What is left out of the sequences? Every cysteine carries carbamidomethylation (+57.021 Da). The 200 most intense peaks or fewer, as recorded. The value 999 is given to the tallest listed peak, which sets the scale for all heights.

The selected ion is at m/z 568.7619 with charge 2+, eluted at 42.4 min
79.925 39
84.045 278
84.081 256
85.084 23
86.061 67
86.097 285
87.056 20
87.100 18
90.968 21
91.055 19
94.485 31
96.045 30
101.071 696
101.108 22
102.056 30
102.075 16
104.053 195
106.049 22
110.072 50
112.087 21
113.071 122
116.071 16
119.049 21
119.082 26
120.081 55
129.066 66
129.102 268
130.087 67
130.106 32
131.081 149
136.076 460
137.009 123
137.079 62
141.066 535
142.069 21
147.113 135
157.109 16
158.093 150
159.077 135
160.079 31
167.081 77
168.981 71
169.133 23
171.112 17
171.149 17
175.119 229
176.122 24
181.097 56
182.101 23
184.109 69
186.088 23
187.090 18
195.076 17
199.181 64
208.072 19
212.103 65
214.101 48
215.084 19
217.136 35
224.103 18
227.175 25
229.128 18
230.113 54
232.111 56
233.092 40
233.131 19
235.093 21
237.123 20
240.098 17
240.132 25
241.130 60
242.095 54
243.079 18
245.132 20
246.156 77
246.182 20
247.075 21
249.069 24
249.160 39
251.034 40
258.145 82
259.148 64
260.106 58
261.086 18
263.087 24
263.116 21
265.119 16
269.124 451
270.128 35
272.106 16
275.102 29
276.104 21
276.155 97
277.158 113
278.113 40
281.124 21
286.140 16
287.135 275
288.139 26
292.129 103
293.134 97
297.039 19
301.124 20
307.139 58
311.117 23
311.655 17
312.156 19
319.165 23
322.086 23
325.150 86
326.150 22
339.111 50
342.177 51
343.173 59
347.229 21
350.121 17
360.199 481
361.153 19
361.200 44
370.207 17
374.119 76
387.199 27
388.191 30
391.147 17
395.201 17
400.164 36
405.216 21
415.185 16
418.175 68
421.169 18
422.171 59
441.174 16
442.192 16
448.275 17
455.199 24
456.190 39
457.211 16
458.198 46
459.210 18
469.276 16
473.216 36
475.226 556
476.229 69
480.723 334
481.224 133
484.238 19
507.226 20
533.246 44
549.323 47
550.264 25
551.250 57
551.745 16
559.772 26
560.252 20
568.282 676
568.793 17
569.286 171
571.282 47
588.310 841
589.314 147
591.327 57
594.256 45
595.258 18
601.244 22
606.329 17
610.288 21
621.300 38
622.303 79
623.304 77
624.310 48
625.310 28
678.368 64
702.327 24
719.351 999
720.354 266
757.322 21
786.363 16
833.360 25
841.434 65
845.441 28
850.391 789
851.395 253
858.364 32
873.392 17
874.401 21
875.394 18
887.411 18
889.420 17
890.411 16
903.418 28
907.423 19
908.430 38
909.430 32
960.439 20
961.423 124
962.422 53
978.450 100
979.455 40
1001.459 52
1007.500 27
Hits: {"GTQMMLDNAR": "99%"}
Modified residues: none
Formula: C44H77N15O16S2
Theoretical neutral mass: 1135.5114 Da
Precursor mass error: -1.9 ppm
Matched intensity: 59%
Bond coverage: 8 of 9
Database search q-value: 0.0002
Taxon: Segatella baroniae
Residues the ladder does not order: G1-T2
Peak assignments: 84.045 (Imm-Q-NH3) | 86.097 (Imm-L/I) | 87.056 (Imm-N) | 87.100 (Imm-L/I M+1) | 101.071 (Imm-Q) | 102.075 (Imm-Q M+1) | 104.053 (Imm-M) | 112.087 (Imm-R-NH3) | 131.081 (a(2)) | 141.066 (b(2)-H2O) | 142.069 (b(2)-H2O M+1) | 157.109 (y(1)-H2O) | 158.093 (y(1)-NH3) | 159.077 (b(2)) | 160.079 (b(2) M+1) | 175.119 (y(1)) | 176.122 (y(1) M+1) | 186.088 (int. NA) | 212.103 (int. TQ-H2O) | 217.136 (int. ML-CO) | 229.128 (y(2)-NH3) | 230.113 (int. TQ) | 232.111 (int. QM-CO) | 235.093 (int. MM-CO) | 245.132 (int. ML) | 246.156 (y(2)) | 260.106 (int. QM) | 263.087 (int. MM) | 269.124 (b(3)-H2O) | 270.128 (b(3)-H2O M+1) | 287.135 (b(3)) | 288.139 (b(3) M+1) | 343.173 (y(3)-NH3) | 360.199 (y(3)) | 361.153 (int. TQM) | 361.200 (y(3) M+1) | 391.147 (int. QMM) | 400.164 (b(4)-H2O) | 418.175 (b(4)) | 457.211 (y(4)-H2O) | 458.198 (y(4)-NH3) | 475.226 (y(4)) | 476.229 (y(4) M+1) | 480.723 (y(8)-H2O++) | 481.224 (y(8)-H2O++ M+1) | 560.252 (precursor-NH3++) | 571.282 (y(5)-NH3) | 588.310 (y(5)) | 589.314 (y(5) M+1) | 702.327 (y(6)-NH3) | 719.351 (y(6)) | 720.354 (y(6) M+1) | 833.360 (y(7)-NH3) | 850.391 (y(7)) | 851.395 (y(7) M+1) | 960.439 (y(8)-H2O) | 961.423 (y(8)-NH3) | 962.422 (y(8)-NH3 M+1) | 978.450 (y(8)) | 979.455 (y(8) M+1)

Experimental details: Sample origin: Segatella baroniae B14. The protease used was trypsin. Spectra were recorded on Q Exactive HF using HCD fragmentation.